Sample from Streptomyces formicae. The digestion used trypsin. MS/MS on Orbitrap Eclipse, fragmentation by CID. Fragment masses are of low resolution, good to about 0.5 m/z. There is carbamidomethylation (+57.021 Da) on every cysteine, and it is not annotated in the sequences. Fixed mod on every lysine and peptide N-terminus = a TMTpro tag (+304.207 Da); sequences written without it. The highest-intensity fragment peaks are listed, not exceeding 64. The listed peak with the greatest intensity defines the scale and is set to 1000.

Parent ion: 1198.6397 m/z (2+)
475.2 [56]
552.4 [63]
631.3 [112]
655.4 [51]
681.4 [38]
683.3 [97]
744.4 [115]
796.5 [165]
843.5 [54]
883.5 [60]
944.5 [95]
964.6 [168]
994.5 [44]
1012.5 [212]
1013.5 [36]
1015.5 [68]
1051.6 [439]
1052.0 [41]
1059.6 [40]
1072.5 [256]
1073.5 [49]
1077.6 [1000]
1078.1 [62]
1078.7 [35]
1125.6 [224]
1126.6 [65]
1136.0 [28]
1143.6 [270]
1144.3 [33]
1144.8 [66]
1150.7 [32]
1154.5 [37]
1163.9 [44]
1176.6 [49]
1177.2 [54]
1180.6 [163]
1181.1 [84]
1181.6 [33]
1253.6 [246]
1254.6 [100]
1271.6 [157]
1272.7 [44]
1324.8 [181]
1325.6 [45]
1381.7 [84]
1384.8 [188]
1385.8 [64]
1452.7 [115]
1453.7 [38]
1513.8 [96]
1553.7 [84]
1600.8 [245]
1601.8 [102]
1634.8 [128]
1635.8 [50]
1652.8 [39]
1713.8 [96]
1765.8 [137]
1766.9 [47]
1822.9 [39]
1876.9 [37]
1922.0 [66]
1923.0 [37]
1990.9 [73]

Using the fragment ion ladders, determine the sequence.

The 2+ precursor at m/z 1198.6397 corresponds to a neutral mass of 2395.265 Da.

The y series is read from the C-terminus and starts from water plus a proton (19.018):
y 475.2: +456.2 = an unread stretch
y 631.3: +156.1 = a gap that fits R, or G + V (order open)
y 744.4: +113.1 = L/I
y 843.5: +99.1 = V
y 944.5: +101.0 = T
y 1015.5: +71.0 = A
y 1072.5: +57.0 = G
y 1143.6: +71.1 = A
y 1271.6: +128.0 = Q
y 1384.8: +113.2 = L/I
y 1513.8: +129.0 = E
y 1600.8: +87.0 = S
y 1713.8: +113.0 = L/I
y 1876.9: +163.1 = Y
y 1990.9: +114.0 = N
From the final y ion to the whole peptide (MH+): 405.4 = T with the terminal +304.21

b ladder from the N-terminus, baseline proton = 1.007:
b 683.3: +682.3 = an unread stretch
b 796.5: +113.2 = L/I
b 883.5: +87.0 = S
b 1012.5: +129.0 = E
b 1125.6: +113.1 = L/I
b 1253.6: +128.0 = Q
b 1324.8: +71.2 = A
b 1381.7: +56.9 = G
b 1452.7: +71.0 = A
b 1553.7: +101.0 = T
b 1652.8: +99.1 = V
b 1765.8: +113.0 = L/I
b 1822.9: +57.1 = G
b 1922.0: +99.1 = V
Last b ion to whole peptide (MH+, less water): 456.3 = an unread stretch

Result: TNYLSELQAGATVLGV<gap 456.2>, incomplete where a mass is shown. Each L may be isoleucine.

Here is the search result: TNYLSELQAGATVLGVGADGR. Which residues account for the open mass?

The gap of 456.2 is GADGR, calculated 456.208.
Whole peptide: calculated 2395.267 Da, measured 2395.265.

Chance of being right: 0.99
Peak assignments: y13 = 1143.6; y12 = 1072.5; b8 = 1253.6; y17 = 1600.8; b7 = 1125.6; b6 = 1012.5; y15 = 1384.8; b9 = 1324.8; b4 = 796.5; y14 = 1271.6; b14 = 1765.8; b13-H2O = 1634.8; y8 = 744.4; b11 = 1452.7; y7 = 631.3; y17 M+1 = 1601.8; b3 = 683.3; y18 = 1713.8; y16 = 1513.8; y10 = 944.5; b12 = 1553.7; b10 = 1381.7; y20 = 1990.9; y11 = 1015.5; b16 = 1922.0; y15 M+1 = 1385.8; b5 = 883.5; y5 = 475.2; y9 = 843.5; a3 = 655.4; y12 M+1 = 1073.5; b14 M+1 = 1766.9; b9 M+1 = 1325.6; b6-H2O = 994.5; y14 M+1 = 1272.7; b15 = 1822.9; b13 = 1652.8; b11 M+1 = 1453.7; b16 M+1 = 1923.0; y19 = 1876.9; b6 M+1 = 1013.5